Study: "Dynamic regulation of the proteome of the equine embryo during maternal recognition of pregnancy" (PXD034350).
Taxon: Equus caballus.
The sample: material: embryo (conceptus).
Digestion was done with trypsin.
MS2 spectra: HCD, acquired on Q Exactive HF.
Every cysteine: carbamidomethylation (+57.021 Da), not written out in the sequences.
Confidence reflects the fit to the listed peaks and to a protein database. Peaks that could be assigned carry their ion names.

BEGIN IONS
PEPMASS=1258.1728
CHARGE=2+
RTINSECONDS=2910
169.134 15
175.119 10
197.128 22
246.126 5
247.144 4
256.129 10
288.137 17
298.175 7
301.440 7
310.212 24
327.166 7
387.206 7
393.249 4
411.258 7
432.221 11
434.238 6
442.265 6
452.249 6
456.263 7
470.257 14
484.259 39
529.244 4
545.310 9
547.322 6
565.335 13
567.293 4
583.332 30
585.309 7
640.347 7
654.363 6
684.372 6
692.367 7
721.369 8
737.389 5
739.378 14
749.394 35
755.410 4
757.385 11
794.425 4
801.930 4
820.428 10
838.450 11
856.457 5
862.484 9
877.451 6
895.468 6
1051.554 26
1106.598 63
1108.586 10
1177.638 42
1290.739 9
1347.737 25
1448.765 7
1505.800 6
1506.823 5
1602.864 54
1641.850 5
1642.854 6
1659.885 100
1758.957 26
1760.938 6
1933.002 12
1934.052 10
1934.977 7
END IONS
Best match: not identified
Measured neutral mass: 2514.331 Da